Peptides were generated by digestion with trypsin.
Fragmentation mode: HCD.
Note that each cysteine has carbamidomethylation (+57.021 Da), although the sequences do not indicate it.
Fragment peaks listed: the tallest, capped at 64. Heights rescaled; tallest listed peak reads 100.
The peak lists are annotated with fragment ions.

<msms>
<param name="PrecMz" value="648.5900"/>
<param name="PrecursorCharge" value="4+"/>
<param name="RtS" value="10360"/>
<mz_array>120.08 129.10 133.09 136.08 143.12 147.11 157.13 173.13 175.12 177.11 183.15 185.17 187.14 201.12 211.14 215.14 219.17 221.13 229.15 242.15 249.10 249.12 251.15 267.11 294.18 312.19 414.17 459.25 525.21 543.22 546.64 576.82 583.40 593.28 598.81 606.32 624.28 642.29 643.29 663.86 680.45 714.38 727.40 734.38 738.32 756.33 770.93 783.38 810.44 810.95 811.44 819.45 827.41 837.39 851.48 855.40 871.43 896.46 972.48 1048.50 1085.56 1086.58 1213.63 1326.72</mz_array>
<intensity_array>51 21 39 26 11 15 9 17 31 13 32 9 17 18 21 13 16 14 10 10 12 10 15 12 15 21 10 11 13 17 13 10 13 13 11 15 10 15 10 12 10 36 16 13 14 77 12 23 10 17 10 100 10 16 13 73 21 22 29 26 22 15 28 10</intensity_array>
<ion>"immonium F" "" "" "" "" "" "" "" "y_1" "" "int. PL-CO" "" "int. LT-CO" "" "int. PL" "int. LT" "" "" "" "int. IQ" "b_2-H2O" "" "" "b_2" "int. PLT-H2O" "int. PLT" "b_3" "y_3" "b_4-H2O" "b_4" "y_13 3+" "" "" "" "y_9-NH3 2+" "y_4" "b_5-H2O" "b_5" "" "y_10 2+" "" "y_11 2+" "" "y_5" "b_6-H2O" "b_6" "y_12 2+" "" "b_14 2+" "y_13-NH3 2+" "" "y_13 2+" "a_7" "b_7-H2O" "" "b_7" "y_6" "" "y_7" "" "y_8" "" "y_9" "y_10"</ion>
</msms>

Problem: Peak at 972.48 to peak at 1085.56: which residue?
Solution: A gap of 113.08 fits leucine or isoleucine (L/I), residue mass 113.08.

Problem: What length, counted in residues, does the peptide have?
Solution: 21 residues.

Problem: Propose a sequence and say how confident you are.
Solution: EHFEVNVVPLTIQLTHQFFHR (0.99)

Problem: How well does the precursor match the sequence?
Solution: The calculated m/z comes out at 648.5934, for an error of -5.2 ppm.

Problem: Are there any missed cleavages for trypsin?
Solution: No.

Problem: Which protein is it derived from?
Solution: Bridge-like lipid transfer protein family member 2 (BLTP2, Q14667), residues 2004 to 2024.